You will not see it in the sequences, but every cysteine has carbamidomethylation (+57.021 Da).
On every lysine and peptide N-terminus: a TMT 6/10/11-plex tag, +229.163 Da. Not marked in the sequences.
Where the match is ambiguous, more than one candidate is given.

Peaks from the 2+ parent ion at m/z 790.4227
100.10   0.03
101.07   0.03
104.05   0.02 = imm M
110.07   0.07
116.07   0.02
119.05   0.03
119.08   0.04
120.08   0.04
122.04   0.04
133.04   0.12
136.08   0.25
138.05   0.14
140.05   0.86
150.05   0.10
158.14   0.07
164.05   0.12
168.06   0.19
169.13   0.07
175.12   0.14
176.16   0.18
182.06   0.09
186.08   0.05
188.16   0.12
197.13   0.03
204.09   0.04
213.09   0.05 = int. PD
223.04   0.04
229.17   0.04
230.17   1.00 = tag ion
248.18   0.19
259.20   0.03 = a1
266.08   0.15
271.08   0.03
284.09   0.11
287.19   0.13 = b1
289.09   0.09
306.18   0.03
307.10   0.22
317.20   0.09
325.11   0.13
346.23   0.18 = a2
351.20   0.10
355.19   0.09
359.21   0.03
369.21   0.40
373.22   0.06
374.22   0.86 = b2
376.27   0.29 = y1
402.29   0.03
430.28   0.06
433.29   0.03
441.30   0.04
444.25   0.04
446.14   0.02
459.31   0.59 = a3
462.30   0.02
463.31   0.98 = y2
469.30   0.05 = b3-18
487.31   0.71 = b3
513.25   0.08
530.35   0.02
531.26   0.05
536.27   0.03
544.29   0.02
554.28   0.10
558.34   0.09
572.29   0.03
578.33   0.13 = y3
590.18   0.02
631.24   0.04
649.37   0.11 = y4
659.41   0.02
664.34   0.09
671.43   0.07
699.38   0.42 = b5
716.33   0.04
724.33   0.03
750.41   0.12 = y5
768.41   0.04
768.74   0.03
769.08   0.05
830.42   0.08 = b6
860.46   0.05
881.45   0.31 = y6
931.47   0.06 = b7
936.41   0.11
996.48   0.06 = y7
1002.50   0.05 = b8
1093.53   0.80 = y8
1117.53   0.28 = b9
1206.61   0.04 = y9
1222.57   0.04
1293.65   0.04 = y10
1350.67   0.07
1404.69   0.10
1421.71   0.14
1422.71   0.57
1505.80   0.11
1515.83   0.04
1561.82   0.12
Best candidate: GSIPDMTADSK
Confidence: confident, 99%
Mods: only the fixed ones | Chemical formula: C61[13C]8H116N14[15N]2O23S | Calculated mass: 1578.8329 Da | Intensity explained: 51% | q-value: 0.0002 | Protein's organism: Nematostella vectensis

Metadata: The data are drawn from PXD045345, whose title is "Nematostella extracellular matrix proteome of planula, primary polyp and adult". The sample was prepared from Nematostella vectensis. Conditions of this sample: material: decellularized mesoglea (extracellular matrix). The sample was digested using trypsin. The data come from Q Exactive.